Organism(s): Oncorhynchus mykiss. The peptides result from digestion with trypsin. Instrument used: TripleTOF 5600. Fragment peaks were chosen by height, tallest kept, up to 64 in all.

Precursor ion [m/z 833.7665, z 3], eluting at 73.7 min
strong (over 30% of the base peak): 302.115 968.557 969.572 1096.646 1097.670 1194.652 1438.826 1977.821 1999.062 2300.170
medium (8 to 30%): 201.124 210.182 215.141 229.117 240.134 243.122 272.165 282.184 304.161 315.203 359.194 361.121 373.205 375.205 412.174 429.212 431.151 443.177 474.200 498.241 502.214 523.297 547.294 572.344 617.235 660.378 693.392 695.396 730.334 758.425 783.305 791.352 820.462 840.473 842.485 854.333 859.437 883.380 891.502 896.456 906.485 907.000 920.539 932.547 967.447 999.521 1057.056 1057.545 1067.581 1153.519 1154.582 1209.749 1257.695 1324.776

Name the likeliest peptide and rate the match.
TVWDWELMNDIKPIWTRPAK
Certainty: confident

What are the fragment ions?
201.124 b2, 315.203 y3, 429.212 int WEL, 474.200 int LMND, 572.344 y5, 617.235 int WDWE, 758.425 y6, 906.485 y15++, 968.557 y8, 999.521 y16++, 1057.056 y17++, 1096.646 y9, 1209.749 y10, 1324.776 y11, 1438.826 y12